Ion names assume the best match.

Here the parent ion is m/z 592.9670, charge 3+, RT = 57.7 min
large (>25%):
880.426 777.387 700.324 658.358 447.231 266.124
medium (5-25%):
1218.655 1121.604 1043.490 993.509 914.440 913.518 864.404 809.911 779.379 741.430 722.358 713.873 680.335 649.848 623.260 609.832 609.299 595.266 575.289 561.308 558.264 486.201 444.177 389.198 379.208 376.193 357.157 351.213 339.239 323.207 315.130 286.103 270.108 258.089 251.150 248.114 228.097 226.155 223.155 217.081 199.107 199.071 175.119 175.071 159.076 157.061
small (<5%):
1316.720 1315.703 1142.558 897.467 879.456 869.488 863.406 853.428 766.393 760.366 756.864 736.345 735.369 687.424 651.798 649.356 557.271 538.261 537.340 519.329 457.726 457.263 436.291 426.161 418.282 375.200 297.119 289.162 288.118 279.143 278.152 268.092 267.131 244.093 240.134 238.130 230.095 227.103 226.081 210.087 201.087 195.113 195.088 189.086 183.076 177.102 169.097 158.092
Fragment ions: 175.119 -> y1+ +R | 289.162 -> y2+ +N | 376.193 -> y3+ +S | 447.231 -> y4+ +A | 575.289 -> y5+ +Q | 722.358 -> y6+ +F | 779.379 -> y7+ +G | 880.426 -> y8+ +T | 993.509 -> y9+ +I | 1121.604 -> y10+ +K | 561.308 -> y10++ | 1218.655 -> y11+ +P | 609.832 -> y11++ | 1315.703 -> y12+ +P | 658.358 -> y12++ | 766.393 -> y14++ +SE | 809.911 -> y15++ +S | 853.428 -> y16++ +S | 159.076 -> b2+ +AS | 897.467 -> b9+ | 158.092 -> y1-NH3+ | 558.264 -> y5-NH3+ | 279.143 -> y5-H2O++ | 863.406 -> y8-NH3+ | 649.356 -> y12-H2O++ | 649.848 -> y12-NH3++ | 713.873 -> y13-H2O++ | 228.097 -> b3-H2O+ | 315.130 -> b4-H2O+ | 444.177 -> b5-H2O+ | 879.456 -> b9-H2O+ | 157.061 -> int(SS-H2O) | 175.071 -> int(SS) | 189.086 -> int(SE-CO) | 195.113 -> int(PP) | 199.071 -> int(SE-H2O) | 199.107 -> int(EP-CO) | 217.081 -> int(SE) | 226.155 -> int(PK) | 227.103 -> int(EP) | 323.207 -> int(PPK) | 339.239 -> int(PKI) | 436.291 -> int(PPKI) | 537.340 -> int(PPKIT)
Ranked matches: {"ASSSEPPKITGFQASNR": "secure, 99%"}
Precursor mass error: -0.6 ppm
Bonds covered: 15 of 16
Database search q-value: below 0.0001
Protein: Outer membrane protein, 28Kda (omp28, Q5LTI5)
Species: Ruegeria pomeroyi
Likely co-fragmented peptide: AGHLPC(+57.02)VEHPAAYAER [z=3] - 266.124 -> b3+ | 375.200 -> y3+ | 379.208 -> b4+ | 538.261 -> y4+ | 609.299 -> y5+ | 680.335 -> y6+ | 777.387 -> y7+ | 864.404 -> b8+ | 1043.490 -> y9+ | 1142.558 -> y10+

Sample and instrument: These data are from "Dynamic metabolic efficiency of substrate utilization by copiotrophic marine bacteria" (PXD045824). The study's record names Alteromonas macleodii and Ruegeria pomeroyi DSS-3. Recorded for this sample: strain: DSS-3; material: cells; medium: acetate. The digesting enzyme was trypsin. Acquired on Orbitrap Fusion.